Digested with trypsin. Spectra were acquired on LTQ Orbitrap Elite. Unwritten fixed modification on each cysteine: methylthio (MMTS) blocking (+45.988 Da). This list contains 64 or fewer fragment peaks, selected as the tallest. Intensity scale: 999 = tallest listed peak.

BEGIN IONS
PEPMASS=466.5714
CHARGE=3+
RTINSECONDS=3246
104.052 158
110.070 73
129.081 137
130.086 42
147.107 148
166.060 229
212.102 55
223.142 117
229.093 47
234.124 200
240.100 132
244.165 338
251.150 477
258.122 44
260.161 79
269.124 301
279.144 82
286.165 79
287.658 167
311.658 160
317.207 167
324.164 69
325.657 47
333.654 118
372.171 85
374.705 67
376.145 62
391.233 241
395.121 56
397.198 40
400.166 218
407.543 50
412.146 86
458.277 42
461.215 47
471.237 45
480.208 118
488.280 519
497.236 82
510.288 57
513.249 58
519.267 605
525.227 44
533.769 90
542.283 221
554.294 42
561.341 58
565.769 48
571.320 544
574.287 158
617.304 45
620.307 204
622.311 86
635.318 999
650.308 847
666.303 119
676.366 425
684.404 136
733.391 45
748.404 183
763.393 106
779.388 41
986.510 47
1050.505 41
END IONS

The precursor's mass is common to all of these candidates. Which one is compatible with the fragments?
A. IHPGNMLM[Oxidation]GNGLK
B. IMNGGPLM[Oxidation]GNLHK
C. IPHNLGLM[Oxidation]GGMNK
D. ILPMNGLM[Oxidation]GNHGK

Final answer: A, IHPGNMLM[Oxidation]GNGLK. How many b and y ions does each candidate match? 11 for A, 0 for B, 1 for C and 0 for D.

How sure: 99%
Peaks accounted for: imm(M) at 104.052 | imm(H) at 110.070 | y1-NH3 at 130.086 | int GNG at 229.093 | b2 at 251.150 | int PGN at 269.124 | b6^2 at 325.657 | y7^2 at 374.705 | int PGNM at 400.166 | y5 at 488.280 | int PGNML at 513.249 | b5 at 519.267 | y11-CH4SO^2 at 542.283 | y11-NH3^2 at 565.769 | y6-CH4SO at 571.320 | y11^2 at 574.287 | b12-H2O^2 at 617.304 | a6 at 622.311 | y6 at 635.318 | b6 at 650.308 | y7-CH4SO at 684.404 | y7 at 748.404 | b7 at 763.393 | y10-CH4SO at 986.510 | y10 at 1050.505